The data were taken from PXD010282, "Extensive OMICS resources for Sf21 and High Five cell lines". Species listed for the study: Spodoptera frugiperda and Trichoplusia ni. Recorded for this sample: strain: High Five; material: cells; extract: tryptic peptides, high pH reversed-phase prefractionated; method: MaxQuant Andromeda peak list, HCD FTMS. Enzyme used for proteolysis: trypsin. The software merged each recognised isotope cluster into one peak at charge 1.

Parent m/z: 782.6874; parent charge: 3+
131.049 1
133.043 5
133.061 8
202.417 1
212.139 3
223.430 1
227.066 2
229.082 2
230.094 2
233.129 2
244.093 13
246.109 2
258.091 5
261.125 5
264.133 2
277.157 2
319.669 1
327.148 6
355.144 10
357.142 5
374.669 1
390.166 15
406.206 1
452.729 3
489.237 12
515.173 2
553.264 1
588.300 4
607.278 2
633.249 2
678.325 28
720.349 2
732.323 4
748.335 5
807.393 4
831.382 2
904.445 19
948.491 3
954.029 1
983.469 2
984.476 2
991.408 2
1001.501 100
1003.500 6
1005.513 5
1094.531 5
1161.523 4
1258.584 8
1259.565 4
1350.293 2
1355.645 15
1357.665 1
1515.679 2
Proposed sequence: DQPYEVVC(cam)PPC(cam)PPSINSSSGR
P(correct): 0.99
Modified residues: carbamidomethylation on C8 and carbamidomethylation on C11; Chemical formula: C98H152N28O35S2; Matched intensity: 81%; Backbone bonds with an ion: 13 of 20; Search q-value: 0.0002; Taxon: Trichoplusia ni
Annotated peaks: imm(C(cam)) at 133.04; b2-NH3 at 227.07; internal C(cam)P-CO at 230.09; internal PY-CO at 233.13; b2 at 244.09; internal C(cam)P at 258.09; internal PY at 261.13; internal C(cam)PP at 355.14; internal PYE at 390.17; y4 at 406.21; y9^2 at 452.73; internal PYEV at 489.24; internal C(cam)PPC(cam) at 515.17; internal PYEVV at 588.30; y6 at 607.28; b5 at 633.25; y13^2 at 678.33; y7 at 720.35; b6 at 732.32; internal PYEVVC(cam) at 748.34; y8 at 807.39; b7 at 831.38; y9 at 904.45; y10-NH3 at 984.48; b8 at 991.41; y10 at 1001.50; y11 at 1161.52; y12 at 1258.58; y13 at 1355.65; y14 at 1515.68